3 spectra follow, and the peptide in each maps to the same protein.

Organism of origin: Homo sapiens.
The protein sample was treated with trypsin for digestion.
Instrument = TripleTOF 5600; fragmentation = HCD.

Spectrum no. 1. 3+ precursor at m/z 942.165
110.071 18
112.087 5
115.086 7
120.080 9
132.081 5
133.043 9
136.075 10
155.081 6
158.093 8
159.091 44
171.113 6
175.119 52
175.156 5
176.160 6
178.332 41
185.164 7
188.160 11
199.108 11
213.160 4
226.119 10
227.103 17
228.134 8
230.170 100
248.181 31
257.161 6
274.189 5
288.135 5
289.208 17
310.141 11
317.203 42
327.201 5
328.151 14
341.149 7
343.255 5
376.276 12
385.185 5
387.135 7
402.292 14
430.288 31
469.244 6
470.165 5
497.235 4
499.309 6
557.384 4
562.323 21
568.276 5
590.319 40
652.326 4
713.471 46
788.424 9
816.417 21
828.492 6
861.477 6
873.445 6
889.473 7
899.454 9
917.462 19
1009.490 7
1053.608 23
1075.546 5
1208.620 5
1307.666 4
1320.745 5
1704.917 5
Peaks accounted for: intact tag 230.170, y1 175.119, y7 713.471, immonium W 159.091, b1 317.203, b3 590.319, b2 430.288, y10 1053.608, b5 816.417, a3 562.323, b6 917.462, PE internal 227.103, a1 289.208, a2 402.292, PET internal 328.151, PT internal 199.108, PET-H2O internal 310.141, PQ internal 226.119, a5 788.424, b6-H2O 899.454, immonium C(cam) 133.043, y1-NH3 158.093, GVA internal 228.134, C(+57.02)PE internal 387.135, VL-CO internal 185.164, PQD internal 341.149, a6 889.473, y2-NH3 257.161, y8 828.492, y16^2 861.477, VA internal 171.113, TW internal 288.135, y16-NH3 1704.917, immonium R-NH3 112.087, y2 274.189, GVAV internal 327.201, PQDGVA internal 568.276, TWP internal 385.185, y13-NH3 1320.745, VL internal 213.160, y5 557.384, PQDGV internal 497.235
Peptide matches: {"(+229.16)-SLC(+57.02)PETWPTWAGRPQDGVAVLVR": "99%"}

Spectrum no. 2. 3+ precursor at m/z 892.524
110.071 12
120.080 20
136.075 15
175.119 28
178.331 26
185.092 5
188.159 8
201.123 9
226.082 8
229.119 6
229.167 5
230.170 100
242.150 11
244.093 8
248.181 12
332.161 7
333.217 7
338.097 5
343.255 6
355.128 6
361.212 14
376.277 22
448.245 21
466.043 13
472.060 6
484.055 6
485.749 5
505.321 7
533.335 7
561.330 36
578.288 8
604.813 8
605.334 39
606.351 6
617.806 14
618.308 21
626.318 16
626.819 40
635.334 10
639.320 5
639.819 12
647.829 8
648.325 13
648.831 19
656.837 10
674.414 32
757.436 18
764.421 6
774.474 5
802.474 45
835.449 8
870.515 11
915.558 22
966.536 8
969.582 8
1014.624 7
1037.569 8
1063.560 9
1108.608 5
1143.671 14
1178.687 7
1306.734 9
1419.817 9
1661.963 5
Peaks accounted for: intact tag 230.170, b5 802.474, b3 561.330, b4 674.414, y1 175.119, b6 915.558, b2 448.245, immonium Y 136.075, b1 361.212, b8 1143.671, y10 1419.817, y9 1306.734, a3 533.335, y8 1178.687, PAY internal 332.161, b7 1014.624, a1 333.217, a5 774.474, y12 1661.963
Peptide matches: {"(+229.16)-MSLLQLVEILQSK(+229.16)EPAYVR": "99%"}

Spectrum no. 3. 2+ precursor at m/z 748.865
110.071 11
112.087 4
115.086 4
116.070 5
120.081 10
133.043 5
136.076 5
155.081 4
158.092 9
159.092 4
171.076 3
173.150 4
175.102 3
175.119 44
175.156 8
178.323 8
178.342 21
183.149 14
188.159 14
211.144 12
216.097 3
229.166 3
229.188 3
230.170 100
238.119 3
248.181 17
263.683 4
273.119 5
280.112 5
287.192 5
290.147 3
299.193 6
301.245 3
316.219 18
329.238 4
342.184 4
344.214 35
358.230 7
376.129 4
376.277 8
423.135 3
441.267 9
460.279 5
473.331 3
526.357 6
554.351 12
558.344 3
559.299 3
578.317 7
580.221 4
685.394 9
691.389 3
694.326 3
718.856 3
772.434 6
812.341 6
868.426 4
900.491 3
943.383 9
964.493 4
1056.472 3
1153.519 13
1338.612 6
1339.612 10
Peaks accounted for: intact tag 230.170, y1 175.119, b1 344.214, a1 316.219, y9 1153.519, b3 554.351, immonium F 120.081, y1-NH3 158.092, b4 685.394, b2 441.267, y7 943.383, b5 772.434, a3 526.357, y6 812.341, immonium C(cam) 133.043, y2-NH3 273.119, PIM internal 342.184, SQC(+57.02) internal 376.129, immonium R-NH3 112.087, y4-NH3 580.221, b6 900.491, y8 1056.472, C(+57.02)FD internal 423.135, y2 290.147
Peptide matches: {"(+229.16)-NPIMSQC(+57.02)FDR": "99%"}

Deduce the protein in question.
Unconventional myosin-Ic (MYO1C, O00159).

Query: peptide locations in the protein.
NPIMSQCFDR (579-588), MSLLQLVEILQSKEPAYVR (606-624), SLCPETWPTWAGRPQDGVAVLVR (677-699).

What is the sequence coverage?
Out of 1063 residues, 52; that is 5%.